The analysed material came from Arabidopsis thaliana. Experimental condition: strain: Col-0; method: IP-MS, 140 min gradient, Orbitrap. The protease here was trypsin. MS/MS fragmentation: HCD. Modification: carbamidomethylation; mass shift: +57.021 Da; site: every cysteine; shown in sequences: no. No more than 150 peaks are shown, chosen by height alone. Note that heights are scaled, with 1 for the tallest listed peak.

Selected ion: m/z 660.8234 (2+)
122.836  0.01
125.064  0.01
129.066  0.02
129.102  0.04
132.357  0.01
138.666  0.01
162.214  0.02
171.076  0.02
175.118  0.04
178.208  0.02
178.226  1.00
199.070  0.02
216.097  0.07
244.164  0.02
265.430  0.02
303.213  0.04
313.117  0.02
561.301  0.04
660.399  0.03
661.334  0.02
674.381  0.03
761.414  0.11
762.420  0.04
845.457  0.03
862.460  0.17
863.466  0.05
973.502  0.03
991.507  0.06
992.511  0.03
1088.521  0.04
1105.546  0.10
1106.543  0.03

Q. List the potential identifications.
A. TNNETSLEEKR
Chance of being right: 0.99

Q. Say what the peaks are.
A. 175.118 y1; 303.213 y2; 561.301 y4; 674.381 y5; 761.414 y6; 862.460 y7; 991.507 y8; 1105.546 y9; 216.097 b2; 973.502 y8-H2O; 1088.521 y9-NH3; 199.070 b2-NH3; 313.117 b3-NH3; 762.420 y6 isotope; 863.466 y7 isotope; 992.511 y8 isotope; 1106.543 y9 isotope